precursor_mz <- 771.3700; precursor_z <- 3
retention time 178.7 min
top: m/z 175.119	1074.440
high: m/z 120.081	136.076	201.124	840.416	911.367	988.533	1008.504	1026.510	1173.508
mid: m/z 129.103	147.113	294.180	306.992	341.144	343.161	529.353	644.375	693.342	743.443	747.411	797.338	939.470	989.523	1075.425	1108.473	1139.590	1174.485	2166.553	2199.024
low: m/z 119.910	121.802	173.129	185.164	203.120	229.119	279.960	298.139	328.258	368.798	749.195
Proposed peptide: RHLGNDFVSIVYNDSGEDFK (confident)
Modifications: none
Calculated mass: 2311.0869 Da
Error: +0.5 ppm
Intensity explained: 59%
Cleavages seen: 11 of 19
Protein match: Tuberin (TSC2, P49815)
Organism: Homo sapiens
Precursor neutral mass: 2311.088 Da
Order not fixed by the main ion series: R1-D6, D14-S15, G16-D18
Assignments:
| m/z | ion |
|---|---|
| 147.113 | y1 +K |
| 294.180 | y2 +F |
| 298.139 | y5 2+ +GED |
| 797.338 | y7 +DS |
| 911.367 | y8 +N |
| 1074.440 | y9 +Y |
| 1173.508 | y10 +V |
| 693.342 | b6 |
| 840.416 | b7 +F |
| 939.470 | b8 +V |
| 1026.510 | b9 +S |
| 1139.590 | b10 +I |
| 129.103 | y1-H2O |
| 1008.504 | b9-H2O |
| 173.129 | SI-CO internal |
| 201.124 | SI internal |
| 120.081 | immonium F |
| 136.076 | immonium Y |

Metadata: The sample originates from Homo sapiens. The sample: strain: HEK293T; material: cells; method: Q Exactive, data-dependent MS/MS. Digestion protease: trypsin. Ions fragmented via HCD.